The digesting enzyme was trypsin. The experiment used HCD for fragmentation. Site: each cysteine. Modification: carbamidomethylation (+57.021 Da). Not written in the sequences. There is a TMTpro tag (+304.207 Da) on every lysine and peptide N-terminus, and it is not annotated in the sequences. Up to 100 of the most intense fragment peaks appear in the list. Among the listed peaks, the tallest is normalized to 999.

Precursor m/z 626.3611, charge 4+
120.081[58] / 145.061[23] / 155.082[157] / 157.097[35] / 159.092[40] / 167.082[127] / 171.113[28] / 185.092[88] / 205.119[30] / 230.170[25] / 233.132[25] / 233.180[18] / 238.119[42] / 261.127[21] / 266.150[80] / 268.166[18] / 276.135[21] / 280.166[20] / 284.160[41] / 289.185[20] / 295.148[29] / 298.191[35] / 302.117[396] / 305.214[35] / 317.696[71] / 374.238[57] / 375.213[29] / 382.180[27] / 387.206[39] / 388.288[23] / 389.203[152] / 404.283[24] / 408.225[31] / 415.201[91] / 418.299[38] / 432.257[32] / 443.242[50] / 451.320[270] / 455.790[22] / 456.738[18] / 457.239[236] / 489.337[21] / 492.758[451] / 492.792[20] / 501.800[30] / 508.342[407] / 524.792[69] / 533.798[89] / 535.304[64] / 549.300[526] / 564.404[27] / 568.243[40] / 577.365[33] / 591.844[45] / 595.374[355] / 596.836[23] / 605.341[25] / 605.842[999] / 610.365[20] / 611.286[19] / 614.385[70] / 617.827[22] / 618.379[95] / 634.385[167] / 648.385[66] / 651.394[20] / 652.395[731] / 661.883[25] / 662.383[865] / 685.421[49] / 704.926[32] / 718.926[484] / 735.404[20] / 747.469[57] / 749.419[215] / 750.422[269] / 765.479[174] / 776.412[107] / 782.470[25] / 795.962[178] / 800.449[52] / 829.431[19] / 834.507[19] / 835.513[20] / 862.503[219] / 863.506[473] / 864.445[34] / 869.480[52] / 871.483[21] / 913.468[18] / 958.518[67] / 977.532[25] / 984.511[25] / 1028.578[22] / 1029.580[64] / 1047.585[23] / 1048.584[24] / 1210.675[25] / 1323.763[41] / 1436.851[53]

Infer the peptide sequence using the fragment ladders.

The precursor, m/z 626.3611 with charge state 4+, has neutral mass 2501.415 Da.

With water plus a proton (19.018) as the starting point, the y ladder from the C-terminus reads:
y1 451.320: +432.302 = K(+304.21)
y2 508.342: +57.022 = G
y3 595.374: +87.032 = S
y4 652.395: +57.021 = G
y5 765.479: +113.084 = L/I
Beyond the last y ion, up to the whole peptide (MH+): 1736.94 = residues not identified by this step

b fragments, read from the N-terminus, starting with one proton (1.007):
b1 404.283: +403.276 = V with the terminal +304.21
b? 776.412: +372.129 = residues not identified by this step
b? 913.468: +137.056 = H
b? 984.511: +71.043 = A
b? 1210.675: +226.164 = perhaps L/I + L/I
b? 1323.763: +113.088 = L/I
b? 1436.851: +113.088 = L/I

Given the precursor mass, the b ion at 1436.851 and the y ion at 765.479 break bonds that are 301.10 apart: tentatively D + W, order unknown

Together the steps give V<372.129>HA<226.164>LL<301.10>LGSGK, with each open stretch written as its mass. Leu and Ile weigh the same, so both are written L.

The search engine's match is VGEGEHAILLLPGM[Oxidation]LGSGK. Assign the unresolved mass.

- GEGE: calculated 372.128, observed 372.129
- IL: calculated 226.168, observed 226.164
- PGM[Oxidation]: calculated 301.110, observed 301.10
Peptide mass: 2501.417 Da (calculated).

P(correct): 0.99
Peak labels:
ion	m/z
internal-GS	145.06
internal-PG	155.08
internal-LG	171.11
internal-M[Oxidation]L-CO	233.13
internal-M[Oxidation]L	261.13
internal-LPG	268.17
y3-H2O²⁺	289.19
y3²⁺	298.19
internal-PGM[Oxidation]	302.12
tag ion	305.21
y4-H2O²⁺	317.70
y5-H2O²⁺	374.24
b1	404.28
internal-LPGM[Oxidation]	415.20
y1	451.32
b6²⁺	457.24
b7²⁺	492.76
y8-CH4SO²⁺	501.80
y2	508.34
y8-H2O²⁺	524.79
y8²⁺	533.80
b8²⁺	549.30
y3-H2O	577.37
y3	595.37
b9-H2O²⁺	596.84
b9²⁺	605.84
precursor-CH4SO⁴⁺	610.37
y4-H2O	634.39
y4	652.40
b10²⁺	662.38
b11²⁺	718.93
y5-H2O	747.47
y5	765.48
b5	776.41
b13²⁺	795.96
b14²⁺	869.48
b6	913.47
b7	984.51
y8-H2O	1048.58
b9	1210.68
b10	1323.76
b11	1436.85